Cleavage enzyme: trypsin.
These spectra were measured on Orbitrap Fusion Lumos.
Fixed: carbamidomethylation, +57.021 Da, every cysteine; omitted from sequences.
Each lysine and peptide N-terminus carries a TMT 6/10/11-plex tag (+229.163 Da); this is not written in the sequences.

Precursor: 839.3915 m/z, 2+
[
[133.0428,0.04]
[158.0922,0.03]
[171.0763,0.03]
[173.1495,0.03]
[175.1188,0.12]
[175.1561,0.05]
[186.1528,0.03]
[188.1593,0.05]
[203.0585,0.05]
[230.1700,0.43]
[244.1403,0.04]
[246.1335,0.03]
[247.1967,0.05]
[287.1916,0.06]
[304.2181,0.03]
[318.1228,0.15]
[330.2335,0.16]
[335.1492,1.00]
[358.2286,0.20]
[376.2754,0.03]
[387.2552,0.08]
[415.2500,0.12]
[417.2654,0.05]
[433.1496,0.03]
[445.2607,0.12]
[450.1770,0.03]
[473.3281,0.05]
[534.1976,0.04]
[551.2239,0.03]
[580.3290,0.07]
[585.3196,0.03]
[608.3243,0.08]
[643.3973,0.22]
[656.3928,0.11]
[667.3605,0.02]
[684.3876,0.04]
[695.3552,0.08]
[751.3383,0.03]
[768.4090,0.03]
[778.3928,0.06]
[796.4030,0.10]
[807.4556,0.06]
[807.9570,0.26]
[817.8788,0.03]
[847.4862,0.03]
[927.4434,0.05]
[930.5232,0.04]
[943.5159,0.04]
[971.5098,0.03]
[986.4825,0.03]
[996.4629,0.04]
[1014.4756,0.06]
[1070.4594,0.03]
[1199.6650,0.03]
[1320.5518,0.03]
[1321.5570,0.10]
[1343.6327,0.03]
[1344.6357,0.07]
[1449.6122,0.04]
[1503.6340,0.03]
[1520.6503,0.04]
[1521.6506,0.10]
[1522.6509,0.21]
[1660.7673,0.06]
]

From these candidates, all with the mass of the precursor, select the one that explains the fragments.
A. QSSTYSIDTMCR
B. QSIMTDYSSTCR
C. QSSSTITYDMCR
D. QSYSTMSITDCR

QSYSTMSITDCR (D).

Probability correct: 99%
Assigned peaks: 175.1188 is y1 +R | 335.1492 is y2 +C | 450.1770 is y3 +D | 551.2239 is y4 +T | 751.3383 is y6 +SI | 1070.4594 is y9 +STM | 1320.5518 is y11 +SY | 358.2286 is b1 +Q | 445.2607 is b2 +S | 608.3243 is b3 +Y | 695.3552 is b4 +S | 796.4030 is b5 +T | 927.4434 is b6 +M | 1014.4756 is b7 +S | 1343.6327 is b10 +ITD | 158.0922 is y1-NH3 | 318.1228 is y2-NH3 | 433.1496 is y3-NH3 | 534.1976 is y4-NH3 | 778.3928 is b5-H2O | 996.4629 is b7-H2O | 330.2335 is a1 | 417.2654 is a2 | 580.3290 is a3 | 667.3605 is a4 | 768.4090 is a5 | 986.4825 is a7 | 133.0428 is imm(C(cam)) | 230.1700 is cleaved tag